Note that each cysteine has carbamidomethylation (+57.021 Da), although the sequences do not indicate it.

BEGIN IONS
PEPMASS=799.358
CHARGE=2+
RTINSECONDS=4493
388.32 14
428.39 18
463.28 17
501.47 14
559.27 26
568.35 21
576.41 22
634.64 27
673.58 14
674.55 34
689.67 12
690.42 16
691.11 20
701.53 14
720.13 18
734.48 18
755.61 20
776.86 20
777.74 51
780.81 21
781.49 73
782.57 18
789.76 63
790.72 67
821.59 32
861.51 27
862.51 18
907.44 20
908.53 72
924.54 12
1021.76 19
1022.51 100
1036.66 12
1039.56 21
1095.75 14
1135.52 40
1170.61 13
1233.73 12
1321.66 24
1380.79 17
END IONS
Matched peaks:
y3 +SCR[Label:13C(6)]: 428.39
y4 +M: 559.27
y5 +D: 674.55
y6 +F: 821.59
y7 +S: 908.53
y8 +N: 1022.51
y9 +L: 1135.52
y9++: 568.35
b4: 463.28
b5 +L: 576.41
b6 +N: 690.42
b7 +S: 777.74
b8 +F: 924.54
b9 +D: 1039.56
b10 +M: 1170.61
b6-NH3: 673.58
b8-NH3: 907.44
precursor-H2O++: 790.72
Suggested sequence: ISDFLNSFDMSCR[Label:13C(6)], 0.99
Formula: C61[13C]6H102N18O23S2
Calculated mass: 1596.7008 Da
Backbone bonds with an ion: 7 of 12
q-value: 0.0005
Protein's organism: Mus musculus
Neutral mass: 1596.701 Da

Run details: Species sampled: Mus musculus. Conditions of this sample: strain: TtT/GF; material: cultured cells; silac mix: vehicle (light) and SB431542 TGFβ receptor I inhibitor (heavy); fraction: fraction 3. Digestion protease: trypsin. Data were collected on LTQ Orbitrap. Low-resolution MS/MS; allow 0.5 m/z on fragment masses.